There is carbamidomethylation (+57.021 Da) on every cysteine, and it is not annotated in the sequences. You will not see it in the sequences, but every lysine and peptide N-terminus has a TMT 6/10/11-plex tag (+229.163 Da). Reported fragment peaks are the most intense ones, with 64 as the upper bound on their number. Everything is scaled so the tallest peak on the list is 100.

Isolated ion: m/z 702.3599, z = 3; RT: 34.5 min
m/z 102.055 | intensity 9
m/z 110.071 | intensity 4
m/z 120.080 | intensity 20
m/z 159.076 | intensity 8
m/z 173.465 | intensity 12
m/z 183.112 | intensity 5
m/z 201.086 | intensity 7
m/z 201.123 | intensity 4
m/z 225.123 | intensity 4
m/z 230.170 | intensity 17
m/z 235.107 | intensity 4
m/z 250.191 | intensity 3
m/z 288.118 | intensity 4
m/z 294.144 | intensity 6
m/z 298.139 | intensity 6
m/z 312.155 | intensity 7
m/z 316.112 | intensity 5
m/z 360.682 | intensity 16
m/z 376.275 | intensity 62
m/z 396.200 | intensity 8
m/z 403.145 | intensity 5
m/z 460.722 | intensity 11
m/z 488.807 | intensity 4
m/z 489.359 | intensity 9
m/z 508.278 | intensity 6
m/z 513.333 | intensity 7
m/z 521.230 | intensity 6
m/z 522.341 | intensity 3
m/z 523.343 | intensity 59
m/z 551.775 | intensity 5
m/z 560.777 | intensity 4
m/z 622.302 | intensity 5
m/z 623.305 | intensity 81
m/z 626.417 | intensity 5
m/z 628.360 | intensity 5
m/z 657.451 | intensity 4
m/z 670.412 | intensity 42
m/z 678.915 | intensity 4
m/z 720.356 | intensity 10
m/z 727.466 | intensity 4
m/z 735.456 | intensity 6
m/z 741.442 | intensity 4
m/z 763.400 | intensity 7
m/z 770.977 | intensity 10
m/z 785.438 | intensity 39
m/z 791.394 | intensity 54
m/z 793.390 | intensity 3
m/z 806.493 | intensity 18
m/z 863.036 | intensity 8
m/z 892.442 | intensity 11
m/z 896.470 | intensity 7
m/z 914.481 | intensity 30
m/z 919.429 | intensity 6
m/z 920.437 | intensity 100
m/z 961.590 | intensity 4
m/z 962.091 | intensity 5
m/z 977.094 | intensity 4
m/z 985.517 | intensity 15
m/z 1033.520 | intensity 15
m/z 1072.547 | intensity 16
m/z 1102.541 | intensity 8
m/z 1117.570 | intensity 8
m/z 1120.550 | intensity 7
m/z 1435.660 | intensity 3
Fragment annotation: 376.28 [y1]; 523.34 [y2]; 670.41 [y3]; 785.44 [y4]; 914.48 [y5]; 985.52 [y6]; 1072.55 [y7]; 508.28 [b2]; 623.31 [b3]; 720.36 [b4]; 791.39 [b5]; 920.44 [b6]; 1033.52 [b7]; 1120.55 [b8]; 1435.66 [b11]; 896.47 [y5-H2O]; 1102.54 [b8-H2O]; 763.40 [a5]; 892.44 [a6]; 159.08 [int. SA]; 183.11 [int. LS-H2O]; 201.09 [int. AE]; 201.12 [int. LS]; 288.12 [int. SAE]; 298.14 [int. PAE]; 316.11 [int. AED]; 403.15 [int. SAED]; 102.06 [Imm-E]; 120.08 [Imm-F]; 230.17 [whole tag]
Match: FMDPAELSAEDFFK [99%]
Mass error: -0.7 ppm | Matched intensity: 75% | Backbone bonds with an ion: 12 of 13 | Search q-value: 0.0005 | Source protein: AP-2 complex subunit alpha (CTHT_0005520, G0RY58) | Protein positions: 835-848 | Observed mass: 2104.058 Da | Stretches of unproven order: F1-M2

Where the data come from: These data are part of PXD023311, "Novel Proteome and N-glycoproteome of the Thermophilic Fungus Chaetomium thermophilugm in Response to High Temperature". Sample origin: Thermochaetoides thermophila. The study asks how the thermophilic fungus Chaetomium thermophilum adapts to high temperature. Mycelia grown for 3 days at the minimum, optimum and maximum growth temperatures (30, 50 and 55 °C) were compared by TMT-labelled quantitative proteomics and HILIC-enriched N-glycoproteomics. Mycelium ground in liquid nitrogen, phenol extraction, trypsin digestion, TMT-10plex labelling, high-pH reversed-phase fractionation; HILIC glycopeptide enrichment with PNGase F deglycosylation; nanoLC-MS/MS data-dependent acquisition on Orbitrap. Proteins were subjected to digestion with trypsin. Acquisition: HCD on Q Exactive Plus.